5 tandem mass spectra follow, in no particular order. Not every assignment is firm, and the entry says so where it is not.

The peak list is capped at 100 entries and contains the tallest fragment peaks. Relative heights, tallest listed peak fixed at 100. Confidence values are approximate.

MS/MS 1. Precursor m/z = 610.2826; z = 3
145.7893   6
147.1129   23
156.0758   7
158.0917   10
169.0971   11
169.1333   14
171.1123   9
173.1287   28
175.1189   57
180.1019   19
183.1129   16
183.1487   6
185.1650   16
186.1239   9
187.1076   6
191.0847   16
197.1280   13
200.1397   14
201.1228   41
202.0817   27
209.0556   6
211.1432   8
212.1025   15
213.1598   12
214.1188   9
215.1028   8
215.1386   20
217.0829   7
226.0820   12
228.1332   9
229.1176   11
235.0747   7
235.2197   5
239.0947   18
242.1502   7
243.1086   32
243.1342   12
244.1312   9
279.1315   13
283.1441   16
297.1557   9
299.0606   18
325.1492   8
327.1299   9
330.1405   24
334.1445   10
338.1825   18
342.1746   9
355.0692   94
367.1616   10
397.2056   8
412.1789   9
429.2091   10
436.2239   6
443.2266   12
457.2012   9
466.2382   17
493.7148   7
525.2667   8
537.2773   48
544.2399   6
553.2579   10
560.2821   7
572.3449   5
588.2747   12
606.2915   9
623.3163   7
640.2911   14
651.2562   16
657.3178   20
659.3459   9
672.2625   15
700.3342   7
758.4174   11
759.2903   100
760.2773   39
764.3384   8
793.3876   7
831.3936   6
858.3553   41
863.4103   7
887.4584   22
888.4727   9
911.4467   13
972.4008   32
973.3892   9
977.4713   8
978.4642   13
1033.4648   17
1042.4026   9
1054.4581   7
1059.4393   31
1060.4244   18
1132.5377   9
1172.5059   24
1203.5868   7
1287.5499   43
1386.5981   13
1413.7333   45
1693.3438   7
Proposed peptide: ISNQVDLSNVC[Cysteinyl]AQYR
How sure: 0.90
Calculated monoisotopic mass: 1827.8244 Da | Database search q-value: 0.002 | Stretches of unproven order: I1-S2, N3-Q4
Labelled peaks:
y5 759.2903
y1 175.1189
y4 537.2773
y10 1287.5499
y6 858.3553
b2 201.1228
y7 972.4008
y8 1059.4393
a2 173.1287
y9 1172.5059
int(SNQ) 330.1405
b6 657.3178
y2 338.1825
y3 466.2382
b2-H2O 183.1129
b6-NH3 640.2911
y11 1386.5981
b4 443.2266
y1-NH3 158.0917
int(SNQV) 429.2091
y8-NH3 1042.4026
b3-H2O 297.1557
int(NQV) 342.1746
int(NQVD) 457.2012
b5-NH3 525.2667

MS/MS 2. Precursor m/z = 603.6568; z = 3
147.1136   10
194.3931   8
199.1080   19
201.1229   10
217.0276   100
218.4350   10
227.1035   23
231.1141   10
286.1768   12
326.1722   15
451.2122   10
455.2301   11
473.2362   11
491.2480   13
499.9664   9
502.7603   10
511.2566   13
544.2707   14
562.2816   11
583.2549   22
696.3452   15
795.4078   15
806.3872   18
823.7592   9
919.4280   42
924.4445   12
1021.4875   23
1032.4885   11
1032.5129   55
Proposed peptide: EFITALIPEVILC[Cysteinyl]TK
How sure: 0.85
Calculated monoisotopic mass: 1807.9464 Da | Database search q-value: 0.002 | Stretches of unproven order: E1-T4, L12-T14
Labelled peaks:
y8 1021.4875
y4 583.2549
int(PEV) 326.1722
y6 795.4078
y5 696.3452
b5-H2O 544.2707
b4 491.2480
y8++ 511.2566
int(ITA) 286.1768
y7 924.4445
b5 562.2816
b4-H2O 473.2362
y1 147.1136

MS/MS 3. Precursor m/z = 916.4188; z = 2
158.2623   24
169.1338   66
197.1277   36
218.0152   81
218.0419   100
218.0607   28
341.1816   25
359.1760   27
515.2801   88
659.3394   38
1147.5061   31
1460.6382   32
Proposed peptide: PVSGQDTSGNTEGSPAAEK
How sure: 0.90
Calculated monoisotopic mass: 1830.8232 Da | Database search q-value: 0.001 | Stretches of unproven order: P1-V2, S3-G4, Q5-T7, S8-E12, G13-S14, P15-K19
Labelled peaks:
y5 515.2801
a2 169.1338
y7 659.3394
b2 197.1277
y12 1147.5061
b4 341.1816

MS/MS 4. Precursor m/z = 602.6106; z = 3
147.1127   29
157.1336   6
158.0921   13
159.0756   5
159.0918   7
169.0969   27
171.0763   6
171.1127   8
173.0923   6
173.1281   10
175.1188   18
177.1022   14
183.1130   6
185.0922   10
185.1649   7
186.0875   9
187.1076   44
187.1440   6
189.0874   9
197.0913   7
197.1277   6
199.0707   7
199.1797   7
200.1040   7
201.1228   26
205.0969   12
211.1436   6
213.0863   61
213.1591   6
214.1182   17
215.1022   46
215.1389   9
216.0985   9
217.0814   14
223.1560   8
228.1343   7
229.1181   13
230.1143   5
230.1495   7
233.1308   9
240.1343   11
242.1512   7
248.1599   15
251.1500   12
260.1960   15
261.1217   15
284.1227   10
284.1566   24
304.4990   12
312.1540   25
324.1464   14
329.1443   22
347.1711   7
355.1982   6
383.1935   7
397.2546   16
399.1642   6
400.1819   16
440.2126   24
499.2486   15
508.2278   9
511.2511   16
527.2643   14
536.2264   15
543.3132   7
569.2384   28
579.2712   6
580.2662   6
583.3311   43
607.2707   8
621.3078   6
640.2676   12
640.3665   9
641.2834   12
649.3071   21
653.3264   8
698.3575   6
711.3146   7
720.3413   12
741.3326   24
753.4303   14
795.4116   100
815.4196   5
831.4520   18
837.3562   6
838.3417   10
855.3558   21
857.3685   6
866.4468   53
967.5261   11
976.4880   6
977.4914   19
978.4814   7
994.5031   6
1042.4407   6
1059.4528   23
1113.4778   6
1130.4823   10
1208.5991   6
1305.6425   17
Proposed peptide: AAFGLSEAGFNTAC[Cysteinyl]VTK
How sure: 0.40
Labelled peaks:
y1 147.1127
y4 569.2384
y6 741.3326
y9 1059.4528
y7 855.3558
y2 248.1599
y5 640.2676
y7-NH3 838.3417
y10 1130.4823
b4 347.1711
y2-H2O 230.1495
y9-NH3 1042.4407
y7-H2O 837.3562
y10-NH3 1113.4778

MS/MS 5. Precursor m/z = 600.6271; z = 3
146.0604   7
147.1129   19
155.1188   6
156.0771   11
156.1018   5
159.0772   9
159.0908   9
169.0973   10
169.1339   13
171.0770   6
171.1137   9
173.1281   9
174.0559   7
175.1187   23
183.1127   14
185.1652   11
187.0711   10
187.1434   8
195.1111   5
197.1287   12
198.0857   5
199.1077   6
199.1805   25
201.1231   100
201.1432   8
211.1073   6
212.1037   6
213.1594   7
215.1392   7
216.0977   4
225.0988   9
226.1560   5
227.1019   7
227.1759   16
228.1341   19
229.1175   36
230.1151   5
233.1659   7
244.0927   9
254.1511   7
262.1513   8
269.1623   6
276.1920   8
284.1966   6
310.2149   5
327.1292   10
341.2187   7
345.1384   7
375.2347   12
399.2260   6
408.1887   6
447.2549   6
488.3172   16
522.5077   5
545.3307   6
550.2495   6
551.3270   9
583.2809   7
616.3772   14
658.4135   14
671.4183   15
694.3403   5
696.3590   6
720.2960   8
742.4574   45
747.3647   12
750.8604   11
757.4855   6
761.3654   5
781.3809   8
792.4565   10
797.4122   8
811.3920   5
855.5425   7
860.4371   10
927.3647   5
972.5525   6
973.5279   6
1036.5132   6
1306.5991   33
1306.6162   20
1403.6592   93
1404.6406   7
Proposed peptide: DIAPPPEEC[Cysteinyl]LQLLSR
How sure: 0.85
Calculated monoisotopic mass: 1798.8594 Da | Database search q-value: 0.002 | Stretches of unproven order: D1-I2, P6-L10
Labelled peaks:
a2 201.1231
y11 1403.6592
b2 229.1175
y1 175.1187
y10 1306.6162
y4 488.3172
y5 616.3772
y3 375.2347
y12++ 750.8604
y2 262.1513
b2-H2O 211.1073
int(PPPEE) 550.2495

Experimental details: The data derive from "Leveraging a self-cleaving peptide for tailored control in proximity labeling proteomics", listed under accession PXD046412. Origin (species): Homo sapiens. The study tests a T2A self-cleaving peptide and a non-cleavable mutant as matched controls for TurboID proximity labeling, so that the protein of interest is present in both experimental and control setups. It is applied to find interactors of the glucocorticoid receptor and the SARS-CoV-2 nucleocapsid and NSP7 proteins in doxycycline-inducible human cells. The sample: material: cells; extract: streptavidin pull-down of biotinylated proteins. Cleavage enzyme: trypsin. Data were collected on Q Exactive HF. Fragments with a clear isotope pattern were recalculated as singly charged ions.